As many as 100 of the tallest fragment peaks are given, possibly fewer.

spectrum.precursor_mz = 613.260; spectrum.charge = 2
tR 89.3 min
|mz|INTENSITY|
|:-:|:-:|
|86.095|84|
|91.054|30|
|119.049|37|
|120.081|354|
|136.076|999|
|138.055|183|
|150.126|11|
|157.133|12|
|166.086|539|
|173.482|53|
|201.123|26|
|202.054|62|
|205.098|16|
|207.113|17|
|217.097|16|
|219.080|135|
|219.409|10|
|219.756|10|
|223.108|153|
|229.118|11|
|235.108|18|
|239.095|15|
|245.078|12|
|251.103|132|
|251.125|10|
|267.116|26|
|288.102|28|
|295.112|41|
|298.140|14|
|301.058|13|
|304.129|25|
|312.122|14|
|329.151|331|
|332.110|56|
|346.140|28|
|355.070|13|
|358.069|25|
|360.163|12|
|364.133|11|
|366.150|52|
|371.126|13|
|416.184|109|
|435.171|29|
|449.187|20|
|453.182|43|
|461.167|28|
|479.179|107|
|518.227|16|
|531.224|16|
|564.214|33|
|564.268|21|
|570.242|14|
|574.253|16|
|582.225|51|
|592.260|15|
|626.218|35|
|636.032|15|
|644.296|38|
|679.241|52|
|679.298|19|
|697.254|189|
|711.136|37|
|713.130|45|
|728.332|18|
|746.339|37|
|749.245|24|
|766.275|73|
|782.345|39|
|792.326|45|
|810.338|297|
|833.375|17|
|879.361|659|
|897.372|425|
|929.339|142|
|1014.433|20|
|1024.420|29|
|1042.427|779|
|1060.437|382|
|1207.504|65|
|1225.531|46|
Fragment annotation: 136.076 is Y immonium, 1042.427 is b_9-H2O, 879.361 is b_8-H2O, 166.086 is y_1, 897.372 is b_8, 1060.437 is b_9, 120.081 is F immonium, 329.151 is y_2, 810.338 is b_7, 697.254 is b_6, 223.108 is int SY-CO, 219.080 is b_2, 251.103 is int SY, 416.184 is y_3, 479.179 is int FSED, 332.110 is int SED, 366.150 is b_3, 679.241 is b_6-H2O, 582.225 is b_5, 792.326 is b_7-H2O, 453.182 is b_4, 295.112 is int M(ox)F, 782.345 is a_7, 644.296 is y_5, 746.339 is b_7-CH4SO, 564.214 is b_5-H2O, 435.171 is b_4-H2O, 201.123 is int IS, 267.116 is int M(ox)F-CO, 235.108 is int FS, 833.375 is b_8-CH4SO, 207.113 is int FS-CO, 217.097 is int FS-H2O, 518.227 is b_5-CH4SO, 245.078 is int ED, 229.118 is int DI
Rank 1: AM(ox)FSEDISYF, 99%
Explained intensity: 81%; Cleavages seen: 8 of 9; Protein: E3 ubiquitin-protein ligase UBR5 (UBR5, O95071); Location: 269-278; Measured neutral mass: 1224.505 Da; Order not shown by the fragments: A1-M2

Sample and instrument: The sample analysed here came from Homo sapiens. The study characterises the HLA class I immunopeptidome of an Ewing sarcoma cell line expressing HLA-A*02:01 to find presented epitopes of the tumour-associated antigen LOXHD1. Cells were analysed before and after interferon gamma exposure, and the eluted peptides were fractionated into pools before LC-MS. No enzymatic digestion preceded the measurement of these peptides. Instrument = Orbitrap Fusion.